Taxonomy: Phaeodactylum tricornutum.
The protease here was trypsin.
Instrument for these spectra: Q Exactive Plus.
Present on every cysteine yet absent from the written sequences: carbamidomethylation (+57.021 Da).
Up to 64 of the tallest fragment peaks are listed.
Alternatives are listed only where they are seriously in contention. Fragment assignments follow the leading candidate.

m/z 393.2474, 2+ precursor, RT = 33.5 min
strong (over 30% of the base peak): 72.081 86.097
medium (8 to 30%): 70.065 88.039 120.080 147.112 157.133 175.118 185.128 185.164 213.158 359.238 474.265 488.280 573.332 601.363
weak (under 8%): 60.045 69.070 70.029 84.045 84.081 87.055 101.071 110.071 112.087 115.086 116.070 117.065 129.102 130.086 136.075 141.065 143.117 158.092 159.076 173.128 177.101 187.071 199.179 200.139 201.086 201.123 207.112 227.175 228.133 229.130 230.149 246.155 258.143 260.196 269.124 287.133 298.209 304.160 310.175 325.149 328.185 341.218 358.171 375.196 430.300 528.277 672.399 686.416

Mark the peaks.
y1 = 175.118; y2 = 304.160; y3 = 375.196; y4 = 488.280; y5 = 601.363; y6 = 672.399; b2 = 185.128; b3 = 298.209; y1-NH3 = 158.092; y2-NH3 = 287.133; y3-NH3 = 358.171; a2 = 157.133; internal-IL-CO = 199.179; internal-AE = 201.086; internal-IL = 227.175; immonium E-H2O = 84.045; immonium L/I = 86.097; immonium R-NH3 = 112.087

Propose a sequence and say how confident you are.
LAILAER (high); alternatively LALLAER (very low)

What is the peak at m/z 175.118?
m/z 175.118 is labelled y1, which refers to the last residue (R), charge 1+.